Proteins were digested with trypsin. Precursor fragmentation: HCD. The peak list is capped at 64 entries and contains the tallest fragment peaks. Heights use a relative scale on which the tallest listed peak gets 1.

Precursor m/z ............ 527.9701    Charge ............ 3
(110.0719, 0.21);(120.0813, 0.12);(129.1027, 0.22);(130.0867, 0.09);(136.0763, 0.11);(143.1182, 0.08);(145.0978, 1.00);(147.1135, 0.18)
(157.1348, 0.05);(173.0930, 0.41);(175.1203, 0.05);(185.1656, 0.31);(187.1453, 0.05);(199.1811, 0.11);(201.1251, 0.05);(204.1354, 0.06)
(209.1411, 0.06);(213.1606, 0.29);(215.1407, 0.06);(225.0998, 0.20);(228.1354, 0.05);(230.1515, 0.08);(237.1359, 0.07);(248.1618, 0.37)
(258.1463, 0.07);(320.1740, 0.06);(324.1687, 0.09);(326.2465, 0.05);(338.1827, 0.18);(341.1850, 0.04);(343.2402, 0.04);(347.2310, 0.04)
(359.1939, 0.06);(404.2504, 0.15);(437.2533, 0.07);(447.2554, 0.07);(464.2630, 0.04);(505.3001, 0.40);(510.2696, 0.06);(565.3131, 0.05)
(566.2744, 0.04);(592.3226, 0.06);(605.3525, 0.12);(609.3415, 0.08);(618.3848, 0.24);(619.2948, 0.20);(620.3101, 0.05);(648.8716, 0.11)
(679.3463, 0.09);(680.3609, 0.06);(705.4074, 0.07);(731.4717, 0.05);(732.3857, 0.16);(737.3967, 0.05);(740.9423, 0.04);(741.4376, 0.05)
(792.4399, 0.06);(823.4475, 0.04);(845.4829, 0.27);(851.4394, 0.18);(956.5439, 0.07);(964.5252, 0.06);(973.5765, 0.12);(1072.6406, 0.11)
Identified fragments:
a2 145.0978
b2 173.0930
y5 505.3001
y2 248.1618
y6 618.3848
y1-H2O 129.1027
imm(H) 110.0719
internal SH 225.0998
b8 851.4394
y1 147.1135
internal ISH 338.1827
y4 404.2504
y9 973.5765
y11++ 605.3525
y12++ 648.8716
y10 1072.6406
internal SHV 324.1687
y1-NH3 130.0867
b6 609.3415
y2-H2O 230.1515
internal HV 237.1359
y9-NH3 956.5439
y13++ 705.4074
internal ISHV 437.2533
internal TGV 258.1463
internal HV-CO 209.1411
internal IT 215.1407
b9 964.5252
internal TGVT 359.1939
internal ISH-H2O 320.1740
b5 510.2696
internal VQ 228.1354
internal IS 201.1251
y7 731.4717
internal IT-CO 187.1453
b7 737.3967
y3 347.2310
a8 823.4475
Proposed peptide: TAISHVQNLITGVTK (0.99)
PTMs: none; Formula: C69H120N20O22; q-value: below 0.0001; Observed mass: 1580.888 Da; Order taken from the database: T1-A2